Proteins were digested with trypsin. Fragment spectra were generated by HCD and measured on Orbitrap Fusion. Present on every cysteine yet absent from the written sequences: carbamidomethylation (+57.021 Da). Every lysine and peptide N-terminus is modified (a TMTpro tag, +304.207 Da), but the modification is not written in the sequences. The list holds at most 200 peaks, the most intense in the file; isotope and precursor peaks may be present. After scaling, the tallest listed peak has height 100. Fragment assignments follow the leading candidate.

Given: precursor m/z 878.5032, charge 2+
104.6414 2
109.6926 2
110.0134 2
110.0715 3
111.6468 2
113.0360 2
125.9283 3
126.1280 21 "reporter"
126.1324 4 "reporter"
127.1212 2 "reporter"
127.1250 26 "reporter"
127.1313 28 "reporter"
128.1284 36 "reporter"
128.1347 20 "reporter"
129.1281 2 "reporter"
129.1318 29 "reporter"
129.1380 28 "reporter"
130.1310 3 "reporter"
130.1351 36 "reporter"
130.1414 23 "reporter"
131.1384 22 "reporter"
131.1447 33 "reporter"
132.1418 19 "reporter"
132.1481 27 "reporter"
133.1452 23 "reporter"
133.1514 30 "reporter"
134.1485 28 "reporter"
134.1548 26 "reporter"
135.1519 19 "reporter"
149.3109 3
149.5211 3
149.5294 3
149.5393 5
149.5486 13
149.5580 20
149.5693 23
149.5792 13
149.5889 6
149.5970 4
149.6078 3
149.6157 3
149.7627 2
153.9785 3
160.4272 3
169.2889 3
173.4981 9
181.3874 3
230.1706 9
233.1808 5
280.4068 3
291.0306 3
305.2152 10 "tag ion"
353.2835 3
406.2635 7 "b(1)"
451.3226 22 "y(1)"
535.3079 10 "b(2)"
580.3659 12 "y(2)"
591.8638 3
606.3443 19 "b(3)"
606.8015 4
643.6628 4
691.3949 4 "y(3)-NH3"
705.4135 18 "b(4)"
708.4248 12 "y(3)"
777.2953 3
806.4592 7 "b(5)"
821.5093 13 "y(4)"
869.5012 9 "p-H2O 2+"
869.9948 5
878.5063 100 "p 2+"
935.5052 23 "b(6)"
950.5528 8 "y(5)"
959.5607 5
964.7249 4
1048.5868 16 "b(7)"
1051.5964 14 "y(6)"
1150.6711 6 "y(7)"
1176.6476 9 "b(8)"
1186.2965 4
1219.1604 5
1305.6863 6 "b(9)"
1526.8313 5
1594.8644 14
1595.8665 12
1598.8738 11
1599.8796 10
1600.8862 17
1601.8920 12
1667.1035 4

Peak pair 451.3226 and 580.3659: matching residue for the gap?
The peaks are 129.0433 apart, matching glutamate (E) with residue mass 129.0426.

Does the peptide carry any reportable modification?
Negative.

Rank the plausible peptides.
TEAVTEIQEK
Confidence in the match: secure, 99%
Lower-ranked matches: none found

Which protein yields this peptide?
Nucleolar RNA helicase 2 (Ddx21, Q9JIK5), residues 759 to 768.

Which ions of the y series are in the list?
y1, y2, y3, y4, y5, y6 and y7.

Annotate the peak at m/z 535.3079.
That peak, m/z 535.3079, is b(2): the first 2 residues (TE), charge 1+.